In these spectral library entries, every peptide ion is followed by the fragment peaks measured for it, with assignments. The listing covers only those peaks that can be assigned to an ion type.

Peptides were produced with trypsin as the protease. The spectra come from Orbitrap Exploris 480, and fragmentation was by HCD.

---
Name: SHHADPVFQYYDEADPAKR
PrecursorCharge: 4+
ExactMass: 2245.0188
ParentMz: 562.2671
mz_values: [101.072,120.081,136.077,175.121,236.157,274.615,276.137,323.144,324.134,344.145,372.679,393.711,433.201,446.211,451.223,471.305,530.212,532.760,548.222,586.331,614.289,645.278,657.373,669.316,669.810,744.347,751.854,752.358,786.409,901.446,1064.511]
intensity_values: [13,100,57,18,14,16,31,37,10,8,16,10,9,10,16,78,20,22,57,20,35,29,18,16,31,46,14,21,16,49,26]
ion: ["imm. Q","imm. F","imm. Y","y1","y4++","b5++","int. FQ","b6++","int. HAD","b3-H2O","b7++","y7++","b4","b8++","y8++","y4","b5-H2O","y9++","b5","y5","y10++","b6","y6","y11-H2O++","y11-NH3++","b7","y12++","y12++ 13C","y7","y8","y9"]
Chance of being right: 0.98